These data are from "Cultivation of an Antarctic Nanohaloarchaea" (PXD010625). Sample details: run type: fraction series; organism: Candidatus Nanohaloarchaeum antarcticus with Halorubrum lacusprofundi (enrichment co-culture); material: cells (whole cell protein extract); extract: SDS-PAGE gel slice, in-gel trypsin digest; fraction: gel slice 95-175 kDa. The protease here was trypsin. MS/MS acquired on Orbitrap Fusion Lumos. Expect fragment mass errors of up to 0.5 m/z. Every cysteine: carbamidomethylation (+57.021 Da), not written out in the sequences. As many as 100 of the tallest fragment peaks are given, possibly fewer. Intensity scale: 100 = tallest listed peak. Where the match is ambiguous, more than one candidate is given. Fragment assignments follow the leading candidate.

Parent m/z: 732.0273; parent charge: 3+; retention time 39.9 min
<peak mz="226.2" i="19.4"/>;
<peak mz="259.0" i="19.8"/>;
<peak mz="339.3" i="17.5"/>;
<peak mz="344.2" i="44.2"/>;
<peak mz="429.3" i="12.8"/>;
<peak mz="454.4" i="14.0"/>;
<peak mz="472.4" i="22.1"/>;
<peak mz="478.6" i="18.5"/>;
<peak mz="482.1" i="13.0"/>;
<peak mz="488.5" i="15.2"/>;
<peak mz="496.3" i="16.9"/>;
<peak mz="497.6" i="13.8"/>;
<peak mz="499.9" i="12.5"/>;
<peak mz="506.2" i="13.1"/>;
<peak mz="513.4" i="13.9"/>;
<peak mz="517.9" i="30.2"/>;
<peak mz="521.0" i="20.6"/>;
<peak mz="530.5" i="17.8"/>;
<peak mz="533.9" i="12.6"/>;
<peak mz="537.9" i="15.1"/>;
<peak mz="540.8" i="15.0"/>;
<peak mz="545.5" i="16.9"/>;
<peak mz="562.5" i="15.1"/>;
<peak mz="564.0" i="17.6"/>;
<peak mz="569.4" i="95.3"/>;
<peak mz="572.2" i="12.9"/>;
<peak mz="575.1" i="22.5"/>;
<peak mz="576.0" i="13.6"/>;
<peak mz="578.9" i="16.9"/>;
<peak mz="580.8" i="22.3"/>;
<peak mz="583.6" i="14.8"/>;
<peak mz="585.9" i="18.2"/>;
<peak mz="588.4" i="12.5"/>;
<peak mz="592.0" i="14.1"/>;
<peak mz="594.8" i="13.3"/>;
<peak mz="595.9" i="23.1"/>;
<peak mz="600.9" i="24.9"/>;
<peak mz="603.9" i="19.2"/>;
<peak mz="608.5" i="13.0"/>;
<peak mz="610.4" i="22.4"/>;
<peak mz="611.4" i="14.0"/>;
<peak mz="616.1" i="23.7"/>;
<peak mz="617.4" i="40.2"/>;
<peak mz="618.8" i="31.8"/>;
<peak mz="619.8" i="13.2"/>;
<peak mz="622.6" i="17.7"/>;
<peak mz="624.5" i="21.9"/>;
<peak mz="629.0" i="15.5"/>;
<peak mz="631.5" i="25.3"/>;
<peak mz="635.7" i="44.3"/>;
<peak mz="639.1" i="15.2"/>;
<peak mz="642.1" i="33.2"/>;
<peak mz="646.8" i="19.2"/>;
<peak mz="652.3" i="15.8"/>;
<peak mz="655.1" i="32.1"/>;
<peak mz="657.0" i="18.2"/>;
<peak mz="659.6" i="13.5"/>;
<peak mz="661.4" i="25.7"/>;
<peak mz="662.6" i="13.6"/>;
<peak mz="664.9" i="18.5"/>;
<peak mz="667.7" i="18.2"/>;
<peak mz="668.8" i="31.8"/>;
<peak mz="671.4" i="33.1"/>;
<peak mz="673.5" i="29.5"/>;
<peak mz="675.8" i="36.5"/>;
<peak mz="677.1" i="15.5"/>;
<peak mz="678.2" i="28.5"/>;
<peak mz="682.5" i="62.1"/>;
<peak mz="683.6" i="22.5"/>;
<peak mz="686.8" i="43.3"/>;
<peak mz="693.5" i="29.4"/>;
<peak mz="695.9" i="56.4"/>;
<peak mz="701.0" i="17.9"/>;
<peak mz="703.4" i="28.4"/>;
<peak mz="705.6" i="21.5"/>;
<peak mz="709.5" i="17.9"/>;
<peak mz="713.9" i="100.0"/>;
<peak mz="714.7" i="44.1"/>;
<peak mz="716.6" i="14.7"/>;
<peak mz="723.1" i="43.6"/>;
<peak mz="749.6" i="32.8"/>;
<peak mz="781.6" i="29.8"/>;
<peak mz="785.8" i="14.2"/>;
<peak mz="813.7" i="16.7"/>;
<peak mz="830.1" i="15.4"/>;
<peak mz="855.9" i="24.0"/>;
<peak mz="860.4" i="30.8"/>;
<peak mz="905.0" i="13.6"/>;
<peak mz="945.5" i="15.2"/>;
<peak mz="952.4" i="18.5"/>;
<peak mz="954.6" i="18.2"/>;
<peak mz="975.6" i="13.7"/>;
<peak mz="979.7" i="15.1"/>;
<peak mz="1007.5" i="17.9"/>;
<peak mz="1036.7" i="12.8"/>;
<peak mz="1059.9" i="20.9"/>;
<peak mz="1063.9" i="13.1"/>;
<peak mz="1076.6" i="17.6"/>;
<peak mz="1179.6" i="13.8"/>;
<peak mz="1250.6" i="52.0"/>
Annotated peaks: [(344.2, "y3"), (472.4, "y4"), (530.5, "y9²⁺"), (569.4, "y5"), (682.5, "y6"), (683.6, "y6 iso1"), (781.6, "y7"), (813.7, "b15²⁺"), (860.4, "b8"), (1007.5, "b9"), (1250.6, "b12")]
Possible sequences:
1. AYGDDPLQFGADYVIPKPLD, 98%
Mods: none; Monoisotopic mass: 2193.0630 Da; Intensity explained: 18%; Bonds covered: 9 of 19; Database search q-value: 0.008; Observed mass: 2193.060 Da; Specificity: one end was not made by the enzyme